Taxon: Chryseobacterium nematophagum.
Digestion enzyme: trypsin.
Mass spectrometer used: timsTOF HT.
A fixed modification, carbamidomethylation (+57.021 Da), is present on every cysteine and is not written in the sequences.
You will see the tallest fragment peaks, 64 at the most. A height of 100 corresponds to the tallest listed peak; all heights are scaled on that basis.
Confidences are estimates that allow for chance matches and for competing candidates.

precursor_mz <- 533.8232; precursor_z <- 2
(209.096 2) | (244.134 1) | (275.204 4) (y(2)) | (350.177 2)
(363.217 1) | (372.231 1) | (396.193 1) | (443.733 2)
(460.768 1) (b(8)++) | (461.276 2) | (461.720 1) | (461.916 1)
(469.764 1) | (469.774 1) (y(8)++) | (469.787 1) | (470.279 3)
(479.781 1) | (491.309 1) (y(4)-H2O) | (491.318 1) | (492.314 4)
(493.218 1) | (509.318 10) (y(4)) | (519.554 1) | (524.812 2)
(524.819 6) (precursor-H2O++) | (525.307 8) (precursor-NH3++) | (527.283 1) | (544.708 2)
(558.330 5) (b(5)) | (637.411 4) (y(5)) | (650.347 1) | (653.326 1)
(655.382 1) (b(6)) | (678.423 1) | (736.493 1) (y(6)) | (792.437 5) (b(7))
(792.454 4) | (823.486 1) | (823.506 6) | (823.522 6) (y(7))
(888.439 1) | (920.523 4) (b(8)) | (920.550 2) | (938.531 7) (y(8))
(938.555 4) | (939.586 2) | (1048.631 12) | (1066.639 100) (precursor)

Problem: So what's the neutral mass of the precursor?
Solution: 1065.632 Da, the result of (m/z minus 1.00728) times 2.

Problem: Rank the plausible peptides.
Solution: KDSVKPHKK
Match probability: 99%